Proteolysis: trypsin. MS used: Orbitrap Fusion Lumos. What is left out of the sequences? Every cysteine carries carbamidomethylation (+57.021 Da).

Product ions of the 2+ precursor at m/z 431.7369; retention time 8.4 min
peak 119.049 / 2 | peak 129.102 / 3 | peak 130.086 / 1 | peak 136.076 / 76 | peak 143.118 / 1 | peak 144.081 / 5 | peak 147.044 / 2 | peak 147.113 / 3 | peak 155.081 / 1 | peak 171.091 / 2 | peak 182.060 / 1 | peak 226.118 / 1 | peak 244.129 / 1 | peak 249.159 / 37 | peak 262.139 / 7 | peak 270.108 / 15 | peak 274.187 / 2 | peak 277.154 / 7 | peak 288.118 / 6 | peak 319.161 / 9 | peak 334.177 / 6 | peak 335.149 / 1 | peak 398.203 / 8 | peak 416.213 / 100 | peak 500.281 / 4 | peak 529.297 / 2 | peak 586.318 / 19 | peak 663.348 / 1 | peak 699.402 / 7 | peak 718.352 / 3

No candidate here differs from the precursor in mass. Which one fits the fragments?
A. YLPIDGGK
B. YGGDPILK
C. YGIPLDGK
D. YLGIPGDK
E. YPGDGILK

YLGIPGDK, labeled D.

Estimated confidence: secure, 99%
Interpreted peaks: 416.21 y4, 136.08 imm Y, 249.16 a2, 586.32 y6, 270.11 int(PGD), 319.16 y3, 398.20 y4-H2O, 262.14 y2, 699.40 y7, 277.15 b2, 334.18 b3, 147.11 y1, 129.10 y1-H2O, 529.30 y5, 155.08 int(PG), 244.13 y2-H2O, 130.09 y1-NH3